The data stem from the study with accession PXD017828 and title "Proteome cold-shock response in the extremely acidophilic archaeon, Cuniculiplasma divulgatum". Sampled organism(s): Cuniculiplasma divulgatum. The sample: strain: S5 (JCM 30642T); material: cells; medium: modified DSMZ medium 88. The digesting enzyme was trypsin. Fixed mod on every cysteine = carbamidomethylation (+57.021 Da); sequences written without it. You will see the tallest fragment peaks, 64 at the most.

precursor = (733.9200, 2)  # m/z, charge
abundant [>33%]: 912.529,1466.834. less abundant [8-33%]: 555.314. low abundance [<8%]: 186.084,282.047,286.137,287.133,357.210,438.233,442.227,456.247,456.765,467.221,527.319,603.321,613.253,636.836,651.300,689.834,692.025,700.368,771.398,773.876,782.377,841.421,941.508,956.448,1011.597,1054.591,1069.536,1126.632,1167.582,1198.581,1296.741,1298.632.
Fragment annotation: b5-H2O = 438.233; b5 = 456.247; y8 2+ = 456.765; a6 = 527.319; b6 = 555.314; y5 = 603.321; y8 = 912.529; y9 = 1011.597; y10 = 1126.632; y12 = 1296.741; parent = 1466.834
Candidate sequences:
  GILGDVPIVSNQVR (confidence 90%)
PTMs: none
Elemental formula: C64H111N19O20
Share of listed intensity explained: 75%
Order taken from the database: G1-I2, L3-G4, P7-V9, S10-R14